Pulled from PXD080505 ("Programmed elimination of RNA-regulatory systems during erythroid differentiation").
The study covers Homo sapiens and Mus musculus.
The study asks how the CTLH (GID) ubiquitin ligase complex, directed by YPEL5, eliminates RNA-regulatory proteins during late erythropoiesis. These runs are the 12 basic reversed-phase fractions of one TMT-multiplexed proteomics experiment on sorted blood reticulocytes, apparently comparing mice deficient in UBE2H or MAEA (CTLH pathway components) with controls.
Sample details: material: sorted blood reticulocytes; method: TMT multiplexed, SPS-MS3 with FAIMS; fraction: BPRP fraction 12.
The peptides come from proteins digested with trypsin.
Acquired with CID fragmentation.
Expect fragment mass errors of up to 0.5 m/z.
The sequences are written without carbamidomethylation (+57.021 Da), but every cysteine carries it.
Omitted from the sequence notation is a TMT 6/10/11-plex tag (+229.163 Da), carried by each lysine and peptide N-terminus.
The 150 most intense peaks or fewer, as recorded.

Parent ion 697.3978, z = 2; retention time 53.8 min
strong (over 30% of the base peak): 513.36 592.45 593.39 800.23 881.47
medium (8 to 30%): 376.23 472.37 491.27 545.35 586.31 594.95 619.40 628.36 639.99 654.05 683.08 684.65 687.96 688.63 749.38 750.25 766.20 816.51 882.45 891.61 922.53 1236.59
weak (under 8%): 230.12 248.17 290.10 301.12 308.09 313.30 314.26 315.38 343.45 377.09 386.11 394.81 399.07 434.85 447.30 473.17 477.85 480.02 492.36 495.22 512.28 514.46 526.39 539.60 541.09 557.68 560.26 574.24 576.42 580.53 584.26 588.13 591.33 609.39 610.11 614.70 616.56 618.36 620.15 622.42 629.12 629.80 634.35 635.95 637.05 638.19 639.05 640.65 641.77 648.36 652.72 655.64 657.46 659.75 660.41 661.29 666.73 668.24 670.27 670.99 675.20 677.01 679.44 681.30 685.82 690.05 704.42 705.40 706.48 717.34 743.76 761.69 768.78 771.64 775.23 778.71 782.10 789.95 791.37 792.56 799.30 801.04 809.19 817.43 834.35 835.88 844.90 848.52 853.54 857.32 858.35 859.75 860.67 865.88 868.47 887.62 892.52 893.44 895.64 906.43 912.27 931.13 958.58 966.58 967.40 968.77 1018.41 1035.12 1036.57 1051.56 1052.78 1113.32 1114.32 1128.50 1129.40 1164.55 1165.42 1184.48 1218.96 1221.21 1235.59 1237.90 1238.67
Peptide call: LEFFDHK
Certainty: 0.99
Formula: C61[13C]8H102N12[15N]2O16; Cleavages seen: 6 of 6; Order not fixed by the main ion series: none
Fragment assignments:
315.38 a1
376.23 y1
377.09 y1 iso1
472.37 b2
513.36 y2
514.46 y2 iso1
591.33 a3
619.40 b3
628.36 y3
688.63 precursor-18^2
881.47 b5
882.45 b5 iso1
922.53 y5
1051.56 y6